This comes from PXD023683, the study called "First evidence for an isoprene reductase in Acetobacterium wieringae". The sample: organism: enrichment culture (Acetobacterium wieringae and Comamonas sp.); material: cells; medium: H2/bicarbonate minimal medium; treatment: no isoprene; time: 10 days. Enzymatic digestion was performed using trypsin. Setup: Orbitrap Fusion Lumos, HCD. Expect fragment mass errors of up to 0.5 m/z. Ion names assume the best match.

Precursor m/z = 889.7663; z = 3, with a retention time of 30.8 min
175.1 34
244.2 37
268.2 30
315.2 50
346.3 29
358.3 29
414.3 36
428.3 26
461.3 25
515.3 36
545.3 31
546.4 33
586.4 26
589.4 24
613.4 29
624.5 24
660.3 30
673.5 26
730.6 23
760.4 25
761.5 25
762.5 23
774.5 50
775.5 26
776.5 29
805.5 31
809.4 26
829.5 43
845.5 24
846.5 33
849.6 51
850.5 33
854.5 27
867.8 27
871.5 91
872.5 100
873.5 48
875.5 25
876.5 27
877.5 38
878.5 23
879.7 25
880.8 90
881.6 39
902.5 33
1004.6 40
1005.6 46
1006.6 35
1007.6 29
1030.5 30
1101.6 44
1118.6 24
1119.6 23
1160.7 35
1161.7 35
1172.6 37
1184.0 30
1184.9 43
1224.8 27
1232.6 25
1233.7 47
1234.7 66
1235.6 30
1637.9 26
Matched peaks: 175.1 -> y1, 346.3 -> y3, 461.3 -> y4, 589.4 -> y5, 660.3 -> y6, 774.5 -> y7, 902.5 -> y8, 1030.5 -> y9, 1101.6 -> y10, 1172.6 -> y11, 871.5 -> y16^2+, 244.2 -> b2, 315.2 -> b3, 428.3 -> b4, 613.4 -> b6, 1637.9 -> b16, 1004.6 -> b19^2+, 775.5 -> y7 isotope
Candidate peptides:
1. ENAINANQANQLTLAAQQNAQN(+0.98)GNR	95%
Elemental formula: C106H175N39O42; Calculated monoisotopic mass: 2666.2757 Da; Precursor mass error: +0.5 ppm; Bonds covered: 15 of 24; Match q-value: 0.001; Order not fixed by the main ion series: E1-N2, N5-A6, N7-A9, N10-L14, G23-N24